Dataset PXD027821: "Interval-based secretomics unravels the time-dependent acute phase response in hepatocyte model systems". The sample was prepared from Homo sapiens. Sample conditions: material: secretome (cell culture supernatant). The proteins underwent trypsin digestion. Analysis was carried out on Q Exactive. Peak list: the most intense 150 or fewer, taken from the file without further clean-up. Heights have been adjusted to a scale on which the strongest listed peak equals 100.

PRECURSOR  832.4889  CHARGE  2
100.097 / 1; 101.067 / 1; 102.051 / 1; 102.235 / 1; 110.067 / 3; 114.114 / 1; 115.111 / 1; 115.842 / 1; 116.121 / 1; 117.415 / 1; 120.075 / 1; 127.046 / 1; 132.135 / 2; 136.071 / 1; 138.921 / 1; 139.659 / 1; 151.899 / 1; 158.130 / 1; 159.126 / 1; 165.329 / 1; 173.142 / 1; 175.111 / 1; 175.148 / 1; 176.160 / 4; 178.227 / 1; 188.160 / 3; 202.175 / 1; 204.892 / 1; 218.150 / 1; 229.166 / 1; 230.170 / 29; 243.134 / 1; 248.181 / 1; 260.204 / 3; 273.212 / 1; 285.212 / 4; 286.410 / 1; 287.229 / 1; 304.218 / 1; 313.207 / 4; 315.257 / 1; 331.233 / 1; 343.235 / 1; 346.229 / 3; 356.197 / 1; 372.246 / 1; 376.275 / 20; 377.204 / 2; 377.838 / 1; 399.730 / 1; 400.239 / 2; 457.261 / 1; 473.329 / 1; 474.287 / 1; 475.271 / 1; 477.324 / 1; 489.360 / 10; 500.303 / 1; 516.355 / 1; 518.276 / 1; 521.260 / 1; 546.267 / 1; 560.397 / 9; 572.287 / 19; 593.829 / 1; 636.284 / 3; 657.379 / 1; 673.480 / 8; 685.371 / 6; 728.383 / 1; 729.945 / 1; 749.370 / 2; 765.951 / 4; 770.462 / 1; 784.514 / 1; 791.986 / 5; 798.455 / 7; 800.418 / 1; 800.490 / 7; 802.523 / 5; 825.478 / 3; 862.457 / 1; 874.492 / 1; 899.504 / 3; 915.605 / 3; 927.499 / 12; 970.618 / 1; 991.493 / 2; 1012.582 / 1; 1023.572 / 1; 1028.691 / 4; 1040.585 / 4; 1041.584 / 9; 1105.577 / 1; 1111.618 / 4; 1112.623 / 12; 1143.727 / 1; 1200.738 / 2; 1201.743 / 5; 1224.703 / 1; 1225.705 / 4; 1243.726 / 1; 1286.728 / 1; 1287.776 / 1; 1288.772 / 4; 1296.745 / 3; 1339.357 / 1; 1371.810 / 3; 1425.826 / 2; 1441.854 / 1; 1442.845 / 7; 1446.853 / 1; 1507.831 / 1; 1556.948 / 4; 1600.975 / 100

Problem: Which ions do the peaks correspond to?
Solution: y1 at 376.275, y2 at 489.360, y3 at 560.397, y4 at 673.480, y5 at 802.523, y6 at 915.605, y7 at 1028.691, y8 at 1143.727, y9 at 1200.738, y10 at 1287.776, b1 at 377.204, b3 at 521.260, b4 at 636.284, b5 at 749.370, b6 at 862.457, b7 at 991.493, y5-18 at 784.514, b2-64 at 400.239, b3-64 at 457.261, b4-64 at 572.287, b5-64 at 685.371, b6-64 at 798.455, b7-64 at 927.499, b8-64 at 1040.585, b9-64 at 1111.618, b10-64 at 1224.703, parent-64^2 at 800.490, intact tag at 230.170

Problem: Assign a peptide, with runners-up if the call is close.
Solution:
1) [TMT6plex]-M[Oxidation]SGDLLELALK[TMT6plex] (confidence 0.99)

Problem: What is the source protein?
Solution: Proprotein convertase subtilisin/kexin type 9 (PCSK9, Q8NBP7), residues 126 to 136.

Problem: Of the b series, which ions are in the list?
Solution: b1, b3, b4, b5, b6 and b7.

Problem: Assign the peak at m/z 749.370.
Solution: The ion observed at m/z 749.370 is b5. It represents the first 5 residues (MSGDL), charge 1+.

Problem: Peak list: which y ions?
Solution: y1, y2, y3, y4, y5, y6, y7, y8, y9 and y10.